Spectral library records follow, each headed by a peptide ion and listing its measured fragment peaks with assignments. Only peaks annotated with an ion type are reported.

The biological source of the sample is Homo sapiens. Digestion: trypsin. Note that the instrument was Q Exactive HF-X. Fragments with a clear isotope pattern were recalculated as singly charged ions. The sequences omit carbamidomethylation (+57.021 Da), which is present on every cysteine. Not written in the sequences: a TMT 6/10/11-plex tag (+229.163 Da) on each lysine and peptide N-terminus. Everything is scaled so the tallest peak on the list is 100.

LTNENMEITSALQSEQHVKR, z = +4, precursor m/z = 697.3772
102.055  7% "Imm-E"
104.053  13% "Imm-M"
110.071  10% "Imm-H"
175.119  10% "y1"
230.170  100% "cleaved tag"
343.254  10% "b1"
444.302  9% "b2"
558.346  15% "b3"
659.393  9% "a4"
687.387  23% "b4"
773.433  7% "a5"
801.431  38% "b5"
896.563  7% "y5"
932.470  12% "b6"
1061.513  12% "b7"
1112.637  12% "y7"
1240.695  10% "y8"
1353.778  12% "y9"
1424.817  7% "y10"
1511.851  11% "y11"
1612.897  13% "y12"
Probability correct: 0.99